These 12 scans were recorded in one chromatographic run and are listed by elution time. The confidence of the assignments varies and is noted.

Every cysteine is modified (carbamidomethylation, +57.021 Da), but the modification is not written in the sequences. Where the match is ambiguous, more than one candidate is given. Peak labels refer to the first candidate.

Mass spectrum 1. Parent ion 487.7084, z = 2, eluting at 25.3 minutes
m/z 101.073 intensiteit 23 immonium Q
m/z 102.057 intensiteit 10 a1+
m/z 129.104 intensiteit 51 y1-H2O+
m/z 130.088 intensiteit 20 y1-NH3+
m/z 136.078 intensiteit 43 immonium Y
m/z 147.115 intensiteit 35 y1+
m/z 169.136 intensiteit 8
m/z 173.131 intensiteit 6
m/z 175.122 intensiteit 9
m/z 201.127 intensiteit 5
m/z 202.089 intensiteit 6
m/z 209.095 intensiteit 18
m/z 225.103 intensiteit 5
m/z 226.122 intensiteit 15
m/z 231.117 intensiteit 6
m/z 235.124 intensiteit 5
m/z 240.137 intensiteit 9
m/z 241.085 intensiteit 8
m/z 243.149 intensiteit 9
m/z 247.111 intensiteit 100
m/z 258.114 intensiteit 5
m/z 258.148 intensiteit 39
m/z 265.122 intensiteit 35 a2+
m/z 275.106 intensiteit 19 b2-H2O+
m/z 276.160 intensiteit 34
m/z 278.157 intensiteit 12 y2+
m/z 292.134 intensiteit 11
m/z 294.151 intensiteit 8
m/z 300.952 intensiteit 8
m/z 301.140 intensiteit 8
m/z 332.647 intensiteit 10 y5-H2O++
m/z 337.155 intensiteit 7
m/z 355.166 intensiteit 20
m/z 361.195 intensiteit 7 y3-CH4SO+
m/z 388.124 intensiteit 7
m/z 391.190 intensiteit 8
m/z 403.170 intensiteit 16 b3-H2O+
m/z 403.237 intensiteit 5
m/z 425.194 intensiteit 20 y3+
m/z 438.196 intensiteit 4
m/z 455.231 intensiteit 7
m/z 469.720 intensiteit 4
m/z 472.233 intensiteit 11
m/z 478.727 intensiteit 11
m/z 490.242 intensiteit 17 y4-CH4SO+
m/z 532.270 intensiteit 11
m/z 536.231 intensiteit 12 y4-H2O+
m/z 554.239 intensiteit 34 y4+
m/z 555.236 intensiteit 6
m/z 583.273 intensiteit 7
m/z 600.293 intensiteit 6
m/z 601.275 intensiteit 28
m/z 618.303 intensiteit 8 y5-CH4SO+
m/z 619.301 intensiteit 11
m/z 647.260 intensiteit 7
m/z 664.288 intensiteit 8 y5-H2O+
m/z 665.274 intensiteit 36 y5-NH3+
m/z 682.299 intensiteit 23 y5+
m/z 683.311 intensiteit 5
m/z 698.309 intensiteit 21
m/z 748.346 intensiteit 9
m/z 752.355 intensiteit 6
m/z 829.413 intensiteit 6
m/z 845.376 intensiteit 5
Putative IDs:
1) EYQEM[Oxidation]MK, more likely than not, 70%
2) EYQEMM[Oxidation]K, less likely, 30%

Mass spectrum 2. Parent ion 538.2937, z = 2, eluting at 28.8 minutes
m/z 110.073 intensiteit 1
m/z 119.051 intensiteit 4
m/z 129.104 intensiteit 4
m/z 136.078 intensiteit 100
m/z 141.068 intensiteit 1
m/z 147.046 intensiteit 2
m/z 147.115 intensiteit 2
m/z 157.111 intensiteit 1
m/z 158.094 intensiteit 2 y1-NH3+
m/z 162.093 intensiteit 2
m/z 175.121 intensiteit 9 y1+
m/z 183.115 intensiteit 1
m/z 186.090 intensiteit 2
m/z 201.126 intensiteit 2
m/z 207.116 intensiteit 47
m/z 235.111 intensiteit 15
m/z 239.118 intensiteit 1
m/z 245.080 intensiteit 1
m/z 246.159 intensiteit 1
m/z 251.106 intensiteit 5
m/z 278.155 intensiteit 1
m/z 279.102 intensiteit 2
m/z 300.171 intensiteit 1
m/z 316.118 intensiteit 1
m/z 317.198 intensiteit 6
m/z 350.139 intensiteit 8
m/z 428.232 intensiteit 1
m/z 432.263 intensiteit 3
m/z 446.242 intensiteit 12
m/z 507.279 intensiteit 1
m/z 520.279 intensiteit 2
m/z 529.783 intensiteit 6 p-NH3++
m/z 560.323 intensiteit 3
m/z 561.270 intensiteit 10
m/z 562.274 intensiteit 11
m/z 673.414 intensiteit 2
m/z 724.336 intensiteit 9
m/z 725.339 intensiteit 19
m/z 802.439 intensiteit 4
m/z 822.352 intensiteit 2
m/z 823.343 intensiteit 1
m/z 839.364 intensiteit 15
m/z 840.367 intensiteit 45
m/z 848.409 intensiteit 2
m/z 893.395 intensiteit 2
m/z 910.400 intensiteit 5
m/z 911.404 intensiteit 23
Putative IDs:
1) RIGEGASMVR, about even, 60%

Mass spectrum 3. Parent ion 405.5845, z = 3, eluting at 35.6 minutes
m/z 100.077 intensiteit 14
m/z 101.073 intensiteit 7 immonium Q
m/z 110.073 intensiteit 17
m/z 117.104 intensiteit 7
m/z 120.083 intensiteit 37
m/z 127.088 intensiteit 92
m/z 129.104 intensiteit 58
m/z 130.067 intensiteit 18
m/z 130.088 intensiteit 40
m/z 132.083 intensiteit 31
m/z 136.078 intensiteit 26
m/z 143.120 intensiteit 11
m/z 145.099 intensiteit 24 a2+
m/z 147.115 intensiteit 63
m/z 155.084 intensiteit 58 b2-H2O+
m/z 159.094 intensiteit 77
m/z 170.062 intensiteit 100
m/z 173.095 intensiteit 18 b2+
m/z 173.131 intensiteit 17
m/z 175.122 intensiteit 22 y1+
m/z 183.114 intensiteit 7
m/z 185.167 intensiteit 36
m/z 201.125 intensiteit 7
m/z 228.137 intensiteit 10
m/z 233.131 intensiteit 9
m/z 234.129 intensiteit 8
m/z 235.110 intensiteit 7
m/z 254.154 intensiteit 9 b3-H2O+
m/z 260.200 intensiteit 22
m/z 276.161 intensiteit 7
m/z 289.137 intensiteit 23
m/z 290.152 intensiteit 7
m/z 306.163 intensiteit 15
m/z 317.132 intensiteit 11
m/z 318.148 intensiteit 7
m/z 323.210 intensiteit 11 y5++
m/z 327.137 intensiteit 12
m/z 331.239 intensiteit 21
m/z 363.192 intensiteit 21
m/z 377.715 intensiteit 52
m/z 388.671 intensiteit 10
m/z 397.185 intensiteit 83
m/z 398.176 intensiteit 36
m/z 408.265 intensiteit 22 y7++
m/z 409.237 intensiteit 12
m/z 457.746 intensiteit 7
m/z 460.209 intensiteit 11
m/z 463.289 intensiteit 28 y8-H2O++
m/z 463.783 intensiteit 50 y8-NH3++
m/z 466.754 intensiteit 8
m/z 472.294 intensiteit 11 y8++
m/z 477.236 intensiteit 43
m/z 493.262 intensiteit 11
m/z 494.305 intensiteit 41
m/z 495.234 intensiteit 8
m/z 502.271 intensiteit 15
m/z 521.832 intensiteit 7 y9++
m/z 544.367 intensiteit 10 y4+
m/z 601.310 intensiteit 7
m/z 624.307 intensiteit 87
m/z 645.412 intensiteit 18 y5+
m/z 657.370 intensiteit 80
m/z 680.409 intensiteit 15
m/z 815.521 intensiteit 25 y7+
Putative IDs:
1) ATVQGLTQLKR, almost certain, 99%
Looks chimeric with: GPYYAIK (2+), giving 147.115: y1+ | 260.200: y2+ | 318.148: b3+ | 331.239: y3+ | 494.305: y4+ | 657.370: y5+

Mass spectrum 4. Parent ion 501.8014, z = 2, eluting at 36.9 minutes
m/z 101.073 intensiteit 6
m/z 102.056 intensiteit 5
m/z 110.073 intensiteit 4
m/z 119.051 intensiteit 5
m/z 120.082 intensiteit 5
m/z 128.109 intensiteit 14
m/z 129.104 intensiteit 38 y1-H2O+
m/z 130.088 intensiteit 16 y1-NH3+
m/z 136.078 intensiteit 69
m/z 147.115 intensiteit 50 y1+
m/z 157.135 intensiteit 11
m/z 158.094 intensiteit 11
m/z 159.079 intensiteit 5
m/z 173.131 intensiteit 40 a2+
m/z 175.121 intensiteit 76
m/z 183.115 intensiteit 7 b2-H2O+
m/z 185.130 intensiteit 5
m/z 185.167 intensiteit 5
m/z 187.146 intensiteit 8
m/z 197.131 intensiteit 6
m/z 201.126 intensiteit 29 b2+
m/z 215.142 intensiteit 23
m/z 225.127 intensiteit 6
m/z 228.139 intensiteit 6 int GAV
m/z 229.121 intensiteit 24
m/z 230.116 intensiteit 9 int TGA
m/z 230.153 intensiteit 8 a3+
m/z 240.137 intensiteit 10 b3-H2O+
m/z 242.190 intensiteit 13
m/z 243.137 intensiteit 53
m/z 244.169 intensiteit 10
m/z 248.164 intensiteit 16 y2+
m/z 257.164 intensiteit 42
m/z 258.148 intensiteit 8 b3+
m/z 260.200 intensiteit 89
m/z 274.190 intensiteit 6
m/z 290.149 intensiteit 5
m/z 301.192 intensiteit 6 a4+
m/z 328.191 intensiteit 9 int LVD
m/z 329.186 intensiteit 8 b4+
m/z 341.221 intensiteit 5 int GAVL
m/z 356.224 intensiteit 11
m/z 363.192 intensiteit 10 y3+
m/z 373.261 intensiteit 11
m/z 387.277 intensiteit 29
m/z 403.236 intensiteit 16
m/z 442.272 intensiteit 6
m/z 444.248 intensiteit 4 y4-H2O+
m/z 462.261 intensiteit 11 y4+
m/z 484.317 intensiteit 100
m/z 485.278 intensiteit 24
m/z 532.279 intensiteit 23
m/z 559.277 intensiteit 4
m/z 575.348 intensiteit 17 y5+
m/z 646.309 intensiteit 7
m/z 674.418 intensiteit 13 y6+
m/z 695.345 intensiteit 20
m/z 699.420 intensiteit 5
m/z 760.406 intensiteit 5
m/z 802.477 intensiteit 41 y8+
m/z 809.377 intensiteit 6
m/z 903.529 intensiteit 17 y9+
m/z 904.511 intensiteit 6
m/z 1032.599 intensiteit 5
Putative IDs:
1) VTGAVLVDTK, almost certain, 99%

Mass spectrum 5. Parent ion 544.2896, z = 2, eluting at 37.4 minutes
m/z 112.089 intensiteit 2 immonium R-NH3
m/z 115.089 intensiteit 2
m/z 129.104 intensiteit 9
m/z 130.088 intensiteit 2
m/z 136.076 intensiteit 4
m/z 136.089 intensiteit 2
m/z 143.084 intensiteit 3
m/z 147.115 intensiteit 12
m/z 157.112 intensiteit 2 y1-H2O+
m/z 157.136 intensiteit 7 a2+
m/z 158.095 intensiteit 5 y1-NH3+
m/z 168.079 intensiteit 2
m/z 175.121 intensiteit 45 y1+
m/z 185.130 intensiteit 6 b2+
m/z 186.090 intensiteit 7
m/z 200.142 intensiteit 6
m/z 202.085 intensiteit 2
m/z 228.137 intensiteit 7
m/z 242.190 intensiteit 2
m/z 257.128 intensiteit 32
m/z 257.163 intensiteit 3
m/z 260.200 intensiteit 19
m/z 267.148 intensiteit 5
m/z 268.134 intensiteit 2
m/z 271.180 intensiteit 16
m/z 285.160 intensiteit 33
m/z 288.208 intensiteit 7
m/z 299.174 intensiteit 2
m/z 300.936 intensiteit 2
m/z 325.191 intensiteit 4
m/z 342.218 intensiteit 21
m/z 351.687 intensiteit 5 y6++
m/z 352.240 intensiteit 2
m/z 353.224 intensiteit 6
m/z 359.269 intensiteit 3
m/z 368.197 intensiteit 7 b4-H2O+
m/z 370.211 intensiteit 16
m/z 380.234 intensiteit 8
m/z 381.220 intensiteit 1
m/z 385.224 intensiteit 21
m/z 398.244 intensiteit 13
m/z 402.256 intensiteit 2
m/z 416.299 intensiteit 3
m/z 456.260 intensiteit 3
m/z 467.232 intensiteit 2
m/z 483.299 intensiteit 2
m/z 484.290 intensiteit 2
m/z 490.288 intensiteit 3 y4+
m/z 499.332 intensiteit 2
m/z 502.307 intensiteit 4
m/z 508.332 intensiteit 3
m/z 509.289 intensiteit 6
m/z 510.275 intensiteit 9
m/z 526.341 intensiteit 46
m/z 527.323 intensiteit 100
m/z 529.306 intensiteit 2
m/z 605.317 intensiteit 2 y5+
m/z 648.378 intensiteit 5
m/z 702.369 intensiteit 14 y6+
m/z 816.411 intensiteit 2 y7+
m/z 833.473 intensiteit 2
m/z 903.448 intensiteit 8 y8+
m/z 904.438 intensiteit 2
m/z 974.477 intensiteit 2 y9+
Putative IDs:
1) LASNPDLMAR, almost certain, 99%

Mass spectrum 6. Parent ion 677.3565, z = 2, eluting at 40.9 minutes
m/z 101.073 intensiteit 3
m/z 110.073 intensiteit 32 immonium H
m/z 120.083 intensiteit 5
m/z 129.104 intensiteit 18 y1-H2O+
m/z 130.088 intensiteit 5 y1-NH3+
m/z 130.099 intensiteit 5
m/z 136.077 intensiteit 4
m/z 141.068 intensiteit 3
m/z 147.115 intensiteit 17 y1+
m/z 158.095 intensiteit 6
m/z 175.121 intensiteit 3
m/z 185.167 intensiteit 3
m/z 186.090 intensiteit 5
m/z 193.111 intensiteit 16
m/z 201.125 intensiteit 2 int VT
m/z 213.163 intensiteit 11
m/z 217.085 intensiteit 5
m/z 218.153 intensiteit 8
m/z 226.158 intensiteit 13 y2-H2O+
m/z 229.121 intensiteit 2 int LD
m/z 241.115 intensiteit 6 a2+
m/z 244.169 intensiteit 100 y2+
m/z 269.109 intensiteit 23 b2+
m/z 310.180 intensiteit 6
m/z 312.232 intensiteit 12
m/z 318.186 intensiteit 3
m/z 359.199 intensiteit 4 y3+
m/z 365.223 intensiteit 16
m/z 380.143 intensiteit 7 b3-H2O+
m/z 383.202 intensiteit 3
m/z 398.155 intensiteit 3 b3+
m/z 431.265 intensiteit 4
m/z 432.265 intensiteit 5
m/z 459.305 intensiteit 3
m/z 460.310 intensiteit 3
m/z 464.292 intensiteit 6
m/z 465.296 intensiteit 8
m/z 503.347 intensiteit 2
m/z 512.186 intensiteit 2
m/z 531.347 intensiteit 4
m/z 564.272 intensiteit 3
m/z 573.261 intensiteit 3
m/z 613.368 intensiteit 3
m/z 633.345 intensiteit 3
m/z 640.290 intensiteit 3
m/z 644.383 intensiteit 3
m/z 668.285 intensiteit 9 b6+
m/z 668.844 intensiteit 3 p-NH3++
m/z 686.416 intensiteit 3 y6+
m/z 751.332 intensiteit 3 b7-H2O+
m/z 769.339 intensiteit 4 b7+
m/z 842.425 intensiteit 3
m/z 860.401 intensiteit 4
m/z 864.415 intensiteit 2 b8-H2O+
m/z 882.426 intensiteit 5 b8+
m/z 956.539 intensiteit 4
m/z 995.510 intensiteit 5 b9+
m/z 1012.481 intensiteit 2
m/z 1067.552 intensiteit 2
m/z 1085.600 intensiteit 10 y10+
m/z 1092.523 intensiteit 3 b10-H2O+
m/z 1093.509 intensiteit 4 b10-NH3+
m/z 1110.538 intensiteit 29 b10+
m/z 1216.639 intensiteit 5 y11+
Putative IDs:
1) HMENGVTLLDPK, almost certain, 99%

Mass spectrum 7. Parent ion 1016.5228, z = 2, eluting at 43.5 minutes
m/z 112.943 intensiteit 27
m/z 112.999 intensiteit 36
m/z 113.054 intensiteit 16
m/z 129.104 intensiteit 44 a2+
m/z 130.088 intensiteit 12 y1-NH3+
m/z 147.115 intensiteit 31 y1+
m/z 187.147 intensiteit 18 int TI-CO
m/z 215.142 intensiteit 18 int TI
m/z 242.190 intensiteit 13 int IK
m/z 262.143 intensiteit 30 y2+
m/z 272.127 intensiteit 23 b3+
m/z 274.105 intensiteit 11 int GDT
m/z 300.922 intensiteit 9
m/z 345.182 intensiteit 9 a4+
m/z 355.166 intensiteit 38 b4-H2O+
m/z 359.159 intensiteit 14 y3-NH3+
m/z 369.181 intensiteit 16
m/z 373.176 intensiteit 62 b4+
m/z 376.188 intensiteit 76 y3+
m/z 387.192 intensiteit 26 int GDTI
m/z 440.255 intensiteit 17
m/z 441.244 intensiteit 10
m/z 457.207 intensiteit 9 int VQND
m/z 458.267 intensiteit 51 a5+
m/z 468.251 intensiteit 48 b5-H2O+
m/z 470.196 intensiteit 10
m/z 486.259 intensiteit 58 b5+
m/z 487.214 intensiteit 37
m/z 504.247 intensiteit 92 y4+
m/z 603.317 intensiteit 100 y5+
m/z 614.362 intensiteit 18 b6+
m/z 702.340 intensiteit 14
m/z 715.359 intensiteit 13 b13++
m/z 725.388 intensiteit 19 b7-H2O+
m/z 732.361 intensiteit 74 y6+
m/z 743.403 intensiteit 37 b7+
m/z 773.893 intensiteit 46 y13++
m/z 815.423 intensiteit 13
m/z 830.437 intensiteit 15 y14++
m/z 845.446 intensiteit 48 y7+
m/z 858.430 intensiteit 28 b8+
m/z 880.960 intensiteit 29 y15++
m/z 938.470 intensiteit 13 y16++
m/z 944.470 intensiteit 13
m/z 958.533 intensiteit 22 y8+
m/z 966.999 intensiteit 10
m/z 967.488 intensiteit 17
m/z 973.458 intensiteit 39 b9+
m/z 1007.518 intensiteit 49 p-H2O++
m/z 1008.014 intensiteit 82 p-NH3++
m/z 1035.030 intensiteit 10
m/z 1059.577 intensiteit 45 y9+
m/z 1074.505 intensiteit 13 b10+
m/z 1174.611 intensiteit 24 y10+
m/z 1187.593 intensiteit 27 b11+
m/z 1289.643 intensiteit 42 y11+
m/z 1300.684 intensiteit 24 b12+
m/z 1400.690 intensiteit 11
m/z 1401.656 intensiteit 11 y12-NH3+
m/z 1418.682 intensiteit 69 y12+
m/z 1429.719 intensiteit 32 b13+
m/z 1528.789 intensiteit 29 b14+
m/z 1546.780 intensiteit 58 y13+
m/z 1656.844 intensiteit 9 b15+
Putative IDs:
1) VGDTIKEDDTLLEVQNDK, almost certain, 99%

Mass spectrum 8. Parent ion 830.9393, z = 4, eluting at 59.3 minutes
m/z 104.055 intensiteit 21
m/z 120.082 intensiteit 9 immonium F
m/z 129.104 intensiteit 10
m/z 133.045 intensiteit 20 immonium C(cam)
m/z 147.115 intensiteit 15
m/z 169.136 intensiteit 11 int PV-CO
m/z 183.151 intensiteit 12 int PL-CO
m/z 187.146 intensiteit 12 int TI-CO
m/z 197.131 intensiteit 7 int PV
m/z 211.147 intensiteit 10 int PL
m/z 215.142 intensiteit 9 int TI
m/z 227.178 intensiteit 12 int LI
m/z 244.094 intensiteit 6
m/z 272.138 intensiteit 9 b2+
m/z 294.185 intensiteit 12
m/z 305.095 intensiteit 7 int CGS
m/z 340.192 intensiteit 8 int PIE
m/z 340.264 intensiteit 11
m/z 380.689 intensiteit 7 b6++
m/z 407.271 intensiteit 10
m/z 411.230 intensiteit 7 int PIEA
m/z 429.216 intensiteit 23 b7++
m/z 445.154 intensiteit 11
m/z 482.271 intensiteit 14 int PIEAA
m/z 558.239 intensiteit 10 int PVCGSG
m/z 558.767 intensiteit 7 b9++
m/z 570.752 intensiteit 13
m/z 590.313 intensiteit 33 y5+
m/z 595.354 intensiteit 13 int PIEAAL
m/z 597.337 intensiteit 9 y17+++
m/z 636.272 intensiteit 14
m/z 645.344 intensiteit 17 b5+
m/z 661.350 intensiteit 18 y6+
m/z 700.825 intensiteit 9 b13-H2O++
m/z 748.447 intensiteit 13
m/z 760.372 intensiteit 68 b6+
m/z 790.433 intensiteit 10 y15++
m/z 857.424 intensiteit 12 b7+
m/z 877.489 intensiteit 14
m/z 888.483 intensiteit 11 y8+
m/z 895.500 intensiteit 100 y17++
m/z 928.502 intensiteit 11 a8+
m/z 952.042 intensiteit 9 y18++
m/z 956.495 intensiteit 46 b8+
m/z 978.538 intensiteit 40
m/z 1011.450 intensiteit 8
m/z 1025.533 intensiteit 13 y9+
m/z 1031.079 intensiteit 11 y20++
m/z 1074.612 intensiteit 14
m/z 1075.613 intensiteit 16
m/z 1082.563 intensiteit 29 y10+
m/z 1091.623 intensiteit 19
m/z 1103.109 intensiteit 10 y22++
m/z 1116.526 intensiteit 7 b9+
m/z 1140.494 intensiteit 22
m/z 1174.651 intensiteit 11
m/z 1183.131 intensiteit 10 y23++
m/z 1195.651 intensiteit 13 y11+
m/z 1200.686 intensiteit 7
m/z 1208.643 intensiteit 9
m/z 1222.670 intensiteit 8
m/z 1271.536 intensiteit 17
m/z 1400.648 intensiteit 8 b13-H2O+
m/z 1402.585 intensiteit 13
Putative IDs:
1) DRPLYDPVCGSGTIPIEAALIGHNIAPGFNR, almost certain, 99%

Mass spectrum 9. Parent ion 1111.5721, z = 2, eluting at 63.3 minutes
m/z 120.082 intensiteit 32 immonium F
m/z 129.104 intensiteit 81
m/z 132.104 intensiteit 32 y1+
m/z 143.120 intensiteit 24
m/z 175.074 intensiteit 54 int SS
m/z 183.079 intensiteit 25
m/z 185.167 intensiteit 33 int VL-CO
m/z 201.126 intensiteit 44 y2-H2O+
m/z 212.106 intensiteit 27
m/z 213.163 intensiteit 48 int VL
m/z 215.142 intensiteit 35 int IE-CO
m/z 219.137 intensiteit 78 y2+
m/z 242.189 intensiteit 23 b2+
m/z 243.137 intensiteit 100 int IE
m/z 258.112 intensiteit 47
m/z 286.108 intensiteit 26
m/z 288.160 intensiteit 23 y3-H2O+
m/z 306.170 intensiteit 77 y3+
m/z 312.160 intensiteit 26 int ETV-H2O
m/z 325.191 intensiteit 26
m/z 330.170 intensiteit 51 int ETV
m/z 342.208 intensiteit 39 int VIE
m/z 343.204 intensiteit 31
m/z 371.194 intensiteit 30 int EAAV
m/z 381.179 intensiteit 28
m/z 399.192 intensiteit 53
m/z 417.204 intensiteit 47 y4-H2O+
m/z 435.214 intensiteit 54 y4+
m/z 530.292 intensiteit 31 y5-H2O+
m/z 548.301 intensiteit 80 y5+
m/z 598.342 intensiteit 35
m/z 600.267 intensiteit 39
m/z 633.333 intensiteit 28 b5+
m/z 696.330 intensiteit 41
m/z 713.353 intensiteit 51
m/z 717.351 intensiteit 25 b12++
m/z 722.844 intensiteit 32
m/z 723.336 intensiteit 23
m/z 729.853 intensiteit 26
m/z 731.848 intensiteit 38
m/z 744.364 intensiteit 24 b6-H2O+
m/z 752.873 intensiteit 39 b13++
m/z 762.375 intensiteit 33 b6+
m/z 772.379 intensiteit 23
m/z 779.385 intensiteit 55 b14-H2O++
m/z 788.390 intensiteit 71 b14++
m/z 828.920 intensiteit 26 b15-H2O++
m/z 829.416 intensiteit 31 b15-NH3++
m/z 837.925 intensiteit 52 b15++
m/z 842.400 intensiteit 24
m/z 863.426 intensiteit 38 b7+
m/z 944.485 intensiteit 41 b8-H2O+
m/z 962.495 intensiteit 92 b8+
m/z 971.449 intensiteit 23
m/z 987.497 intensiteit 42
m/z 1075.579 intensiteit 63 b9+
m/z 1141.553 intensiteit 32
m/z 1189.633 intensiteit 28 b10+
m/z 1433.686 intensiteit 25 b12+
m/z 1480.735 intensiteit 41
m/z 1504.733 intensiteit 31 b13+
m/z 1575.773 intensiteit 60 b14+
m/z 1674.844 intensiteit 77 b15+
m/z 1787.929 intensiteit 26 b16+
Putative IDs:
1) IKEFDETVLNDEAAVIESSI, almost certain, 99%

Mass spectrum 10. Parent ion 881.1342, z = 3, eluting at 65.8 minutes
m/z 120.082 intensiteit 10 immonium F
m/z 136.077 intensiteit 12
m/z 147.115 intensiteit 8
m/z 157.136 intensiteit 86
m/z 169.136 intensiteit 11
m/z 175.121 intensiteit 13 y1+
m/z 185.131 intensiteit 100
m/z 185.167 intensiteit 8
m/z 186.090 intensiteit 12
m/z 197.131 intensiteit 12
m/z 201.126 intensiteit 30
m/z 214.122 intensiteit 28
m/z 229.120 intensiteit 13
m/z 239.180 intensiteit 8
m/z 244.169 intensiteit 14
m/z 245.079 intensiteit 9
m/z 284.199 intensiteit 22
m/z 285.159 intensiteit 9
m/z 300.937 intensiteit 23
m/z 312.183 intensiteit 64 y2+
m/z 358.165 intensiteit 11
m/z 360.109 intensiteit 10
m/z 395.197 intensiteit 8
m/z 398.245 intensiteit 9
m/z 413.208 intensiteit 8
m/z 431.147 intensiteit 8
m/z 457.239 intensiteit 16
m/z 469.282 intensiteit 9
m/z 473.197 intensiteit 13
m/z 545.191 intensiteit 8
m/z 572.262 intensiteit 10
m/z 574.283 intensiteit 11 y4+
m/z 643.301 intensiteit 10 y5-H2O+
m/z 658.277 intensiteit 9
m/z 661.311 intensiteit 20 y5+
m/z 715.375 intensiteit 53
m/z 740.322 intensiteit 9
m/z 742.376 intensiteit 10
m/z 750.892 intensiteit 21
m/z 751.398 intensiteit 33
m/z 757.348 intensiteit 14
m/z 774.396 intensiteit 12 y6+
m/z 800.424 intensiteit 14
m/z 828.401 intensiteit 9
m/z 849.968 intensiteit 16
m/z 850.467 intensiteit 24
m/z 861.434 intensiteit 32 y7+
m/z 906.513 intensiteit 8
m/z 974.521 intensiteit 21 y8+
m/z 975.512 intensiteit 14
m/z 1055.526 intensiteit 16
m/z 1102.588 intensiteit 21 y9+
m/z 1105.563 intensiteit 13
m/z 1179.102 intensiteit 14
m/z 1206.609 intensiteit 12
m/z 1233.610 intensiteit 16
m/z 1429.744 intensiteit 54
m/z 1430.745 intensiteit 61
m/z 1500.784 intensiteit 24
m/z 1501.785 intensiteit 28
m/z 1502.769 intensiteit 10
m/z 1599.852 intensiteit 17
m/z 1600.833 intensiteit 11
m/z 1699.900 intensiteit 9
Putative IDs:
1) AVVNADDEIVVAPVM[Oxidation]QLSLSFDHR, highly likely, 90%

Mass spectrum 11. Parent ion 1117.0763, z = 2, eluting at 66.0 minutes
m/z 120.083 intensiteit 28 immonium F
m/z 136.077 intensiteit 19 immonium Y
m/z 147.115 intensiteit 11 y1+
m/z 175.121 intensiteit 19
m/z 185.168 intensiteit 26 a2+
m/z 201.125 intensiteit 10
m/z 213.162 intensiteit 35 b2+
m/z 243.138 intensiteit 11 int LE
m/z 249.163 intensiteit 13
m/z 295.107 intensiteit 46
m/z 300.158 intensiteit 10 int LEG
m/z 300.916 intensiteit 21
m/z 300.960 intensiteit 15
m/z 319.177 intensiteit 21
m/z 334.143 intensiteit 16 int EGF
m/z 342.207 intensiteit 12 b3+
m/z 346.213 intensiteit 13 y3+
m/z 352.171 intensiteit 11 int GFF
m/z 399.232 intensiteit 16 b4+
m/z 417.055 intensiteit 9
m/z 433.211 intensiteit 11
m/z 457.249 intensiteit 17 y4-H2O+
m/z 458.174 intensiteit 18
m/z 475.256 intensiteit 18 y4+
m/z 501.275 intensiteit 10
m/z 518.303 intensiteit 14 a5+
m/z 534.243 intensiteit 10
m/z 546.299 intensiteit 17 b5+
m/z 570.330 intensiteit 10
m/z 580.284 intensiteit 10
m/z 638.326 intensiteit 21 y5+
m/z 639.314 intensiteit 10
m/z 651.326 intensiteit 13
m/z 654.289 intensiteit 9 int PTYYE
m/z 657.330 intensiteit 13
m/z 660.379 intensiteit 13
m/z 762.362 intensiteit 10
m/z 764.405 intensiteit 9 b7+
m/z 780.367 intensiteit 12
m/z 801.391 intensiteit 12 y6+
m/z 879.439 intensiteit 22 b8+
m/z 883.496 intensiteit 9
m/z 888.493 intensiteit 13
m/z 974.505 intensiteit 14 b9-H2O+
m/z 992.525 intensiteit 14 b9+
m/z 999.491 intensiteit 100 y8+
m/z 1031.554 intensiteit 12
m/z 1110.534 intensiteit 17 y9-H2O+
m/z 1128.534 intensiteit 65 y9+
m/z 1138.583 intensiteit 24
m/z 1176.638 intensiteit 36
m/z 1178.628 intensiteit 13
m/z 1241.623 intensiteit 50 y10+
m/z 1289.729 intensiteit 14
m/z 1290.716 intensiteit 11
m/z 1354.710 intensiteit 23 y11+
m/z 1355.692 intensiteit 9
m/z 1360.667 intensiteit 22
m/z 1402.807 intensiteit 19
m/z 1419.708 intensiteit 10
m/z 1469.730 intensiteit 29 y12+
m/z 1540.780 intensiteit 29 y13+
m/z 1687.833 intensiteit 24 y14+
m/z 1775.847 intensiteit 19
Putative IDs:
1) VLEGFFADLIEPTYYEAQK, almost certain, 99%

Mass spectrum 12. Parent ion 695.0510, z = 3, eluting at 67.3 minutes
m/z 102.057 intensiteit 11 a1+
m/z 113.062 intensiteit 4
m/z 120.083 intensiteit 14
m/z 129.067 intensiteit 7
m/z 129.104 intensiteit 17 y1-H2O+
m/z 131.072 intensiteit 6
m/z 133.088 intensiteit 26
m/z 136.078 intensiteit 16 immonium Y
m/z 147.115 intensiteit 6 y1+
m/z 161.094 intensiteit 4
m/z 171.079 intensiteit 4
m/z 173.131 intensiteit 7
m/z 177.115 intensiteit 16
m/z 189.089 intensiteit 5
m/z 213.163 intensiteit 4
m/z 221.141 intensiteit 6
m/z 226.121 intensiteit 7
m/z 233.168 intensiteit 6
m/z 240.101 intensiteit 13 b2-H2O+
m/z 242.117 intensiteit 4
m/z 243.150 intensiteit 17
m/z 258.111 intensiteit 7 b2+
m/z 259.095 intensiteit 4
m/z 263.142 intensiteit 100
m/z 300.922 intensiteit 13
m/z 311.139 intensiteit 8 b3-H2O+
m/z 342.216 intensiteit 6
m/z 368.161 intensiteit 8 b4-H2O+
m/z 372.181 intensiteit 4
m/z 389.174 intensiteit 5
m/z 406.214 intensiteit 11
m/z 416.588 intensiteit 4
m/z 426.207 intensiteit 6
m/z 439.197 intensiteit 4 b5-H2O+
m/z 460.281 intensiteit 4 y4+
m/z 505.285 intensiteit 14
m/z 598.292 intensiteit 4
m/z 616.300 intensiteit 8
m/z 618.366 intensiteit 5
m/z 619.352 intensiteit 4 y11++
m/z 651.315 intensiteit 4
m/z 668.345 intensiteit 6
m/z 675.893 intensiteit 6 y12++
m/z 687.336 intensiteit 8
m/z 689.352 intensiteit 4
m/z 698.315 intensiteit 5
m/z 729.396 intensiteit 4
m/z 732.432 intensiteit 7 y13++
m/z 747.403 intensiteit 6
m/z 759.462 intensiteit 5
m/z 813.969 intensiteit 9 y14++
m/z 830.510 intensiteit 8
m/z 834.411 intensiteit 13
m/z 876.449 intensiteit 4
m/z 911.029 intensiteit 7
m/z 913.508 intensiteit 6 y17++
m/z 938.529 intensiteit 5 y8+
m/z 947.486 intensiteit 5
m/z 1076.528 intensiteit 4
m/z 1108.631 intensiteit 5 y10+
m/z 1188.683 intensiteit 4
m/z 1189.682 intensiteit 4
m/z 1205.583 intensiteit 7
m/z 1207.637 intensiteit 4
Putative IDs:
1) EQAGAYLIEGIHLIDEAIK, almost certain, 99%

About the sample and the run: Recorded for this sample: material: bacterial cells; medium: meat simulation medium; time: exponential growth phase. The protein sample was treated with trypsin for digestion. Mass spectrometer Q Exactive HF-X, fragmentation HCD.